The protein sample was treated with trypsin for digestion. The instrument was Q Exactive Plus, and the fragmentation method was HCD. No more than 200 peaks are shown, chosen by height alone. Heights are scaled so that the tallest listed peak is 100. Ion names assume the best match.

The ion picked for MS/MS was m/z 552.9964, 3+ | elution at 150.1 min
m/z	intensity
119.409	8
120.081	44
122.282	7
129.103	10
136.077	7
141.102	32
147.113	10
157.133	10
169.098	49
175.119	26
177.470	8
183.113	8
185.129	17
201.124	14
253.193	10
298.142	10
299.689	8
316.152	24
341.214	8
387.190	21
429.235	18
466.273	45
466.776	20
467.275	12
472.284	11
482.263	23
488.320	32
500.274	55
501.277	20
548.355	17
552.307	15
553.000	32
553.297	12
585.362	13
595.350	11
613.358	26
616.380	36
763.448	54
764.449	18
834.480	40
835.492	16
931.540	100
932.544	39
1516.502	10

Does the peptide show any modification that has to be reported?
No reportable modification.

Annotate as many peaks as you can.
y1: 175.119
y4: 488.320
y5: 616.380
y6: 763.448
y7: 834.480
y8: 931.540
y8++: 466.273
b2: 185.129
b5: 500.274
b6: 613.358
y5-H2O++: 299.689
b5-H2O: 482.263
b6-H2O: 595.350
a2: 157.133
a6: 585.362
p+++: 553.000
internal PA-CO: 141.102
internal PA: 169.098
internal LS-H2O: 183.113
internal LS: 201.124
internal LSD-H2O: 298.142
internal LSD: 316.152
internal ALSD: 387.190
internal LSDL: 429.235
F immonium: 120.081
y8++ isotope: 466.776
y8++ 2nd isotope: 467.275
b5 isotope: 501.277
y6 isotope: 764.449
y8 isotope: 932.544

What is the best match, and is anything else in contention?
{"IALSDLIPAFQSLLR": "secure"}

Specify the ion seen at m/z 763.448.
m/z: 763.448 | Ion: y6 | Description: the last 6 residues (FQSLLR), charge 1+

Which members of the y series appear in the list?
y1, y4, y5, y6, y7 and y8.